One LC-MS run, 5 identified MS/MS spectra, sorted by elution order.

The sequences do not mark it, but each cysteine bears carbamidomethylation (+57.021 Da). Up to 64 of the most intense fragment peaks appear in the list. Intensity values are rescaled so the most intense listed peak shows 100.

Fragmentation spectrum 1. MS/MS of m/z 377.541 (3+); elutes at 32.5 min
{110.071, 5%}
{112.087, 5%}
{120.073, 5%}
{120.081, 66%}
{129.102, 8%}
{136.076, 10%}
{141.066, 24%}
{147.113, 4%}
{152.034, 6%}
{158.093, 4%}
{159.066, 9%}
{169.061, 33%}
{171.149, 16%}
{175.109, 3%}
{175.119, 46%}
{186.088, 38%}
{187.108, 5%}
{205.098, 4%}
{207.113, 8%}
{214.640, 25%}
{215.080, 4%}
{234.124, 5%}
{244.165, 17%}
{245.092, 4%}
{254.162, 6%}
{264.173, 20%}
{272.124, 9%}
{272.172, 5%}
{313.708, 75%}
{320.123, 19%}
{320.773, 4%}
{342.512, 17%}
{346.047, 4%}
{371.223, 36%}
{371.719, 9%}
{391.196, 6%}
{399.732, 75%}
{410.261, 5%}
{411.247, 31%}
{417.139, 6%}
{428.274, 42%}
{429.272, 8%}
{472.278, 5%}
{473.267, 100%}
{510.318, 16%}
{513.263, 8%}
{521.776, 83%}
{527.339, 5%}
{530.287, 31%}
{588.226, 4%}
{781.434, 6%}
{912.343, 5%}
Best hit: ANFGDVVPRR, confident, 99%
Fragment annotation: {"imm. R-NH3": 112.087, "imm. F": 120.081, "a2": 158.093, "b2-NH3": 169.061, "y1": 175.119, "b2": 186.088, "int(FG)": 205.098, "y3^2": 214.640, "int(PR)": 254.162, "y4^2": 264.173, "int(GDV)": 272.124, "y5^2": 313.708, "int(FGD)": 320.123, "y6^2": 371.223, "y7^2": 399.732, "y3-H2O": 410.261, "y3-NH3": 411.247, "y3": 428.274, "y8^2": 473.267, "y4-NH3": 510.318, "y9-NH3^2": 521.776, "y4": 527.339, "y9^2": 530.287, "y7-NH3": 781.434}

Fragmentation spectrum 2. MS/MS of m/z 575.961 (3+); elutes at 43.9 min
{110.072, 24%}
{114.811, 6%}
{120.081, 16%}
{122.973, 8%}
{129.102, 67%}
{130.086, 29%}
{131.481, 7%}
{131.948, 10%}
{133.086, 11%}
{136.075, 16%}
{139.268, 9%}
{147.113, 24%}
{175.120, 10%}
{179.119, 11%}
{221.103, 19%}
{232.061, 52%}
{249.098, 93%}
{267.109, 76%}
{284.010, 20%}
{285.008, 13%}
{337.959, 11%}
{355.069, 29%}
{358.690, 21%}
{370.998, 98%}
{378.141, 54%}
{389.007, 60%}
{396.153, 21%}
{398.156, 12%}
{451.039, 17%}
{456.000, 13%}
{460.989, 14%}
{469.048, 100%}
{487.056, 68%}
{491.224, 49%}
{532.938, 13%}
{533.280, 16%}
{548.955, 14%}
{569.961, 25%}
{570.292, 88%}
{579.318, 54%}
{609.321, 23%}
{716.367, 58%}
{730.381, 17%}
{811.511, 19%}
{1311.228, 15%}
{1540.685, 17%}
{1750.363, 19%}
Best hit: EHEILM[Oxidation]QLHMSTLK, fairly confident, 90%
Fragment annotation: {"imm. H": 110.072, "y1-H2O": 129.102, "y1-NH3": 130.086, "y1": 147.113, "b2-H2O": 249.098, "b2": 267.109, "y6^2": 358.690, "b3-H2O": 378.141, "b3": 396.153, "b4-H2O": 491.224, "prec-H2O^3": 569.961, "prec-NH3^3": 570.292, "y5": 579.318, "y10^2": 609.321, "y6": 716.367, "y12^2": 730.381}

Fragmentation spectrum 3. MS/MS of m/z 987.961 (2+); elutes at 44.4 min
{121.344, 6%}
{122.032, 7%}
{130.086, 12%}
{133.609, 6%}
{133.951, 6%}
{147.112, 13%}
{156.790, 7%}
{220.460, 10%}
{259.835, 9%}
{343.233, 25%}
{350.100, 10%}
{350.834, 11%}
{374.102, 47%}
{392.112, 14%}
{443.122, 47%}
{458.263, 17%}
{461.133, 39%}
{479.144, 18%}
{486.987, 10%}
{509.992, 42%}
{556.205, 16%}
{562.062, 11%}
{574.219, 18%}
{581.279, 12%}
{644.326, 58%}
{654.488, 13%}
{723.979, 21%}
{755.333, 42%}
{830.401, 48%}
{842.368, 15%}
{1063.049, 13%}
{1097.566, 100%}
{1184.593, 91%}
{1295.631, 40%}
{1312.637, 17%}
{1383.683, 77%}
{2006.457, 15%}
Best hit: EDM[Oxidation]SLAQSPGIWGEDPVK, confident, 99%
Fragment annotation: {"y1-NH3": 130.086, "y1": 147.112, "y3": 343.233, "int(DM[Oxidation]S)": 350.100, "b3-H2O": 374.102, "b3": 392.112, "y4": 458.263, "b4-H2O": 461.133, "b4": 479.144, "b5-H2O": 574.219, "y6": 644.326, "y7": 830.401, "y10": 1097.566, "y11": 1184.593, "y12-NH3": 1295.631, "y12": 1312.637, "y13": 1383.683}

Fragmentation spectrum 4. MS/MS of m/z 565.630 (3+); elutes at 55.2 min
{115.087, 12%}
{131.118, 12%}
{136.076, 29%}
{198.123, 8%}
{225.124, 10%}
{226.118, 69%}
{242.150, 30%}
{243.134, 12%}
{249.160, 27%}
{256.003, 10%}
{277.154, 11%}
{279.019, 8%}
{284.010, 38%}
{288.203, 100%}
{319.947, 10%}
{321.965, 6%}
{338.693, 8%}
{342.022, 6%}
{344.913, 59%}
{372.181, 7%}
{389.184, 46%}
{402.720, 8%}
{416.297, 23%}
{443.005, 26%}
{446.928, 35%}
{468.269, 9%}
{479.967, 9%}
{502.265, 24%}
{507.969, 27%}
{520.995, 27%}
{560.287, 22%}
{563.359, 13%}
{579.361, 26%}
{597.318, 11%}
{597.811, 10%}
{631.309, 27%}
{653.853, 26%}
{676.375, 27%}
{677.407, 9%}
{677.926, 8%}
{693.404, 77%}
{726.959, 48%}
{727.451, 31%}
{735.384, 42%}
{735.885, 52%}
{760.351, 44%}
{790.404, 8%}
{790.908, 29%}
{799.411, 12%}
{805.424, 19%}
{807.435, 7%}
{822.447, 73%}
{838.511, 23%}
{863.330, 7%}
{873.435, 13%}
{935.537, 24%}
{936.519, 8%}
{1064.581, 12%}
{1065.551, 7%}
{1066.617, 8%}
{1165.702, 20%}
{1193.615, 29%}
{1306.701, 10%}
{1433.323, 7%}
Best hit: PQYLEELENYLRK, confident, 99%
Fragment annotation: {"imm. Y": 136.076, "a2": 198.123, "int(LE-H2O)": 225.124, "b2": 226.118, "int(LE)": 243.134, "int(YL-CO)": 249.160, "int(YL)": 277.154, "y5-NH3^2": 338.693, "b3": 389.184, "y6-H2O^2": 402.720, "y3": 416.297, "y7^2": 468.269, "b4": 502.265, "y4": 579.361, "b5": 631.309, "y10^2": 653.853, "y5-NH3": 676.375, "y5": 693.404, "y11^2": 735.384, "y11^2+i": 735.885, "b6": 760.351, "y12-H2O^2": 790.404, "y12-NH3^2": 790.908, "y12^2": 799.411, "y6-NH3": 805.424, "y6": 822.447, "b7": 873.435, "y7": 935.537, "y8": 1064.581, "y9": 1193.615, "y10": 1306.701}

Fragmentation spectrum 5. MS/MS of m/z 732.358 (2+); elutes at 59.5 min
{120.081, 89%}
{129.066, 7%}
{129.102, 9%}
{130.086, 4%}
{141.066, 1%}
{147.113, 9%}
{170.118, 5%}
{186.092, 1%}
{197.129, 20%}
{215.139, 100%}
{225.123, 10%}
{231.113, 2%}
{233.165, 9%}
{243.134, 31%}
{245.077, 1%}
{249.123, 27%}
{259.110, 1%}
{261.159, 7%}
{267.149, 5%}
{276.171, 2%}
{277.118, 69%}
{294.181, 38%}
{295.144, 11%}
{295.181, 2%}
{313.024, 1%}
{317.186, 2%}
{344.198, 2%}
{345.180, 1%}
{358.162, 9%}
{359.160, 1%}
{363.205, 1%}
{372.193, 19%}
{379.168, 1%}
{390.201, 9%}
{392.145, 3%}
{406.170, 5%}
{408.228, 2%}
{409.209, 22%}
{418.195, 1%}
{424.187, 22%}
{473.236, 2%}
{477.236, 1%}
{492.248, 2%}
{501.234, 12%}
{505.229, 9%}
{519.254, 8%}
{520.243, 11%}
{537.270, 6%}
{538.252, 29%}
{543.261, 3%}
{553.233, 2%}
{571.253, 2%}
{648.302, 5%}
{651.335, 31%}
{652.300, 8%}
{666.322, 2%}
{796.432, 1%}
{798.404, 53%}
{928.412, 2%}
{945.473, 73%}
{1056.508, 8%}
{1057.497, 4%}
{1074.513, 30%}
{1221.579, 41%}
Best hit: EIFEFFIEDFK, confident, 99%
Fragment annotation: {"imm. F": 120.081, "y1-H2O": 129.102, "y1-NH3": 130.086, "y1": 147.113, "a2": 215.139, "b2-H2O": 225.123, "int(IF-CO)": 233.165, "b2": 243.134, "int(ED)": 245.077, "int(FE-CO)": 249.123, "int(FE-H2O)": 259.110, "int(IF)": 261.159, "int(FF-CO)": 267.149, "y2-H2O": 276.171, "int(FE)": 277.118, "y2": 294.181, "int(FF)": 295.144, "int(IED)": 358.162, "b3-H2O": 372.193, "b3": 390.201, "int(EDF)": 392.145, "int(FFI)": 408.228, "y3": 409.209, "int(FEF)": 424.187, "y7^2": 473.236, "b4-H2O": 501.234, "int(FIED)": 505.229, "y4-H2O": 520.243, "int(IFEF)": 537.270, "y4": 538.252, "int(FEFF)": 571.253, "b5-H2O": 648.302, "y5": 651.335, "y6": 798.404, "y7": 945.473, "y8-H2O": 1056.508, "y8-NH3": 1057.497, "y8": 1074.513, "y9": 1221.579}

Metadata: The biological material was derived from Homo sapiens. For digestion, trypsin was used. The fragmentation method was HCD.